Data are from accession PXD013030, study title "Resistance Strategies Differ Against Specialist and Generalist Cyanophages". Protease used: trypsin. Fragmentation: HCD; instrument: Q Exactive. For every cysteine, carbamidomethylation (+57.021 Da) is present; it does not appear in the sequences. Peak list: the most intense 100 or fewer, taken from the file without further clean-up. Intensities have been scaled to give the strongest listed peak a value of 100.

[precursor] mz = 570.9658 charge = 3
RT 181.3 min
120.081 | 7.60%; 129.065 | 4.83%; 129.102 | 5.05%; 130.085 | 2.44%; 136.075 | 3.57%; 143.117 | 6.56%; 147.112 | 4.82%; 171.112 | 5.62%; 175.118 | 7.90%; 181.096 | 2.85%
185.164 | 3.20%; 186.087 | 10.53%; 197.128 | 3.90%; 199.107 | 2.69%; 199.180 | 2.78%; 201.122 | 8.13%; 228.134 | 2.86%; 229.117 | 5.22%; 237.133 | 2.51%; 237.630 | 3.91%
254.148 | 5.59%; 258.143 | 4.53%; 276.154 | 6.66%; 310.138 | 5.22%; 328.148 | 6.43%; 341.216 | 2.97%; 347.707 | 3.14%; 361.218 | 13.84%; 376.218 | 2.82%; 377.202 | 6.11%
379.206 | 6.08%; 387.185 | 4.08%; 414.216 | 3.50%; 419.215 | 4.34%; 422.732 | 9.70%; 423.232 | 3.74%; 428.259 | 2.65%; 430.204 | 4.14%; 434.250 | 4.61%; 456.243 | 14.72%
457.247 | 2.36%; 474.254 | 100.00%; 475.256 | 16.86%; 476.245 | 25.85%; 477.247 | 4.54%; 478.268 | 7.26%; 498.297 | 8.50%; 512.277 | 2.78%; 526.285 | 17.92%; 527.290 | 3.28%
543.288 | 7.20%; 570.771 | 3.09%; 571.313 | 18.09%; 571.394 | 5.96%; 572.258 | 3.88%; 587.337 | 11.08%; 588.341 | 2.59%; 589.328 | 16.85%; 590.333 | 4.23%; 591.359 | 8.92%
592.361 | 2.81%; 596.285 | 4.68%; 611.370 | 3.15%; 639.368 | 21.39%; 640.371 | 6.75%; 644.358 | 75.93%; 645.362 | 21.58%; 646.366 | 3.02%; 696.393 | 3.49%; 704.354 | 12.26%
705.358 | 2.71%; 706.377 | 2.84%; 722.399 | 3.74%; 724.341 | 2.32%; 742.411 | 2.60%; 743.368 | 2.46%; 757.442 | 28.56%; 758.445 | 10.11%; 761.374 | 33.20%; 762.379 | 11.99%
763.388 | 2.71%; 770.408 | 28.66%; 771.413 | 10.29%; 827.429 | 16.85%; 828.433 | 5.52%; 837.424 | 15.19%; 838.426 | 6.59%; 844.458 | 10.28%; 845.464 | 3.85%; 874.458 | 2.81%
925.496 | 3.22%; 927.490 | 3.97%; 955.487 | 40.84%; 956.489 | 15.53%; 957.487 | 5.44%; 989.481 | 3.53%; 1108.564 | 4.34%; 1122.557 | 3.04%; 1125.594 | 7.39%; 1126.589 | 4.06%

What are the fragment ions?
y1 +R (175.118), y3 +SV (361.218), y4 +D (476.245), y5 +L (589.328), y6 +D (704.354), y7 +G (761.374), y8 +L (874.458), y9 +D (989.481), b3 +LQH (379.206), b5 +VL (591.359), b6 +M (722.399), b7 +D (837.424), b7 2+ (419.215), b10 +LGD (1122.557), y7-H2O (743.368), y4 isotope (477.247), y5 isotope (590.333), b5 isotope (592.361), y6 isotope (705.358), y7 isotope (762.379), y7 2nd isotope (763.388), b7 isotope (838.426)

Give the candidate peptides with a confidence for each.
LQHVLMDLGDLDSVR
Est. probability: 99%
Also possible: nothing close

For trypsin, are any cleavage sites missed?
No, none.

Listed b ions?
b3, b5, b6, b7 and b10.

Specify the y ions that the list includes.
y1, y3, y4, y5, y6, y7, y8 and y9.

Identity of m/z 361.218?
The signal at m/z 361.218 is annotated y3: the last 3 residues (SVR), charge 1+.